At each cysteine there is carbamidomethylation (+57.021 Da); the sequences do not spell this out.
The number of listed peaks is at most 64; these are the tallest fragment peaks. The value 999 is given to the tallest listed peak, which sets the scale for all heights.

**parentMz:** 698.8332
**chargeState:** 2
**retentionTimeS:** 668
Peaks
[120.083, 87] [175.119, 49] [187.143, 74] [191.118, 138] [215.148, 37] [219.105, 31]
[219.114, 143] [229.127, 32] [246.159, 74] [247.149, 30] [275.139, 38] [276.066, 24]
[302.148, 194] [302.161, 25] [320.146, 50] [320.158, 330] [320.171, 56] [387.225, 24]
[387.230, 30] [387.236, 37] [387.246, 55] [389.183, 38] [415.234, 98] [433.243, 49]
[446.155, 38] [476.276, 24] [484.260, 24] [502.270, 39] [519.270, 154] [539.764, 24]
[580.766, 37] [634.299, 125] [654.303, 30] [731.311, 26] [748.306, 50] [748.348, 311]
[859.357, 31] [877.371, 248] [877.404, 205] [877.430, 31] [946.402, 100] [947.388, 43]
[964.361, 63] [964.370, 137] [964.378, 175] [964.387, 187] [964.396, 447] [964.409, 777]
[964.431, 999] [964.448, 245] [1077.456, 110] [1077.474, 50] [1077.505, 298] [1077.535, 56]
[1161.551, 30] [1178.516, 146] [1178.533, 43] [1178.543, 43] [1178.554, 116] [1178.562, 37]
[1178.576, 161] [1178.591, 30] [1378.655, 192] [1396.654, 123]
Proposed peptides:
* AFTISENDCIAR	secure, 99%
Mods: only the fixed ones
Formula: C58H93N17O21S
Calculated mass: 1395.6453 Da
Error: +4.7 ppm
Matched intensity: 46%
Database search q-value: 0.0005
Neutral mass: 1395.652 Da
Order not fixed by the main ion series: A1-F2, C9-I10
Fragment ions: [(964.409, "y8"), (320.158, "b3"), (748.348, "y6"), (1077.505, "y9"), (877.371, "y7"), (302.148, "b3-18"), (519.270, "y4"), (219.114, "b2"), (191.118, "a2"), (634.299, "y5"), (1396.654, "precursor"), (946.402, "y8-18"), (415.234, "b4-18"), (120.083, "imm(F)"), (246.159, "y2"), (175.119, "y1"), (433.243, "b4"), (947.388, "y8-17"), (1178.543, "y10"), (502.270, "b5-18"), (580.766, "y10-18^2"), (229.127, "y2-17"), (859.357, "y7-18"), (654.303, "y11-18^2"), (731.311, "y6-17"), (276.066, "int(DC)")]

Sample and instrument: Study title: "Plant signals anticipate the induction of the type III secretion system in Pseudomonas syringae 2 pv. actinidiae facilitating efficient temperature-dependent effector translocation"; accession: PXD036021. Derived from Pseudomonas syringae. The sample: material: culture supernatant (secretome); medium: hrp-inducing minimal medium (HIM). The protein sample was treated with trypsin for digestion. The mass spectrometer used for acquisition was TripleTOF 5600.